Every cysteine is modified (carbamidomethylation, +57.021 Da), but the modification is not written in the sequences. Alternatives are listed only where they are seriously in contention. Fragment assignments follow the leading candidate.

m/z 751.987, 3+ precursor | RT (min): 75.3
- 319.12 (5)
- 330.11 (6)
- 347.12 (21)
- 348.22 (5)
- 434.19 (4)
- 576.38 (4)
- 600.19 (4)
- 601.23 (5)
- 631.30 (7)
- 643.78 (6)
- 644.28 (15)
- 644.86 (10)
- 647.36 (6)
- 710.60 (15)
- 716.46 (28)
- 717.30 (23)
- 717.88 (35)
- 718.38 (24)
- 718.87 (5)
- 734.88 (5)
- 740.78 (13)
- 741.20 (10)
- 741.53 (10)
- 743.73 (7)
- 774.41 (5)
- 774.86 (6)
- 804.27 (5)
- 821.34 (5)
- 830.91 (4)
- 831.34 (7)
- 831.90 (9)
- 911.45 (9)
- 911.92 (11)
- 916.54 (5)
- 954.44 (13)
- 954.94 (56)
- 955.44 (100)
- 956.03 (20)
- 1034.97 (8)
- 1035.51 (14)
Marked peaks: 576.38 -> y5, 647.36 -> y6 +A, 718.38 -> y7 +A, 600.19 -> y11^2+, 644.28 -> y12^2+ +S, 954.44 -> y17^2+, 347.12 -> b2 +WC, 821.34 -> b6, 319.12 -> a2
What it could be:
1. WCSCNIFSTQDHAAAACVR, probability 99%
Modifications: only the fixed ones | Formula: C93H140N30O30S3 | Backbone bonds with an ion: 7 of 18 | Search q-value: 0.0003 | Observed mass: 2252.939 Da | Order not fixed by the main ion series: W1-C2, S3-I6, T9-H12, A15-R19

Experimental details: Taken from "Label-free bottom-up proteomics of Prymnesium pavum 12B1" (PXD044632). Taxonomy: Prymnesium parvum. Sample conditions: strain: 12B1; material: lyophilized cell pellet; extract: tryptic peptides (urea/SDS lysate). The digesting enzyme was trypsin. Setup: Orbitrap Fusion, CID. Fragments were measured at unit resolution, so match them within 0.5 m/z.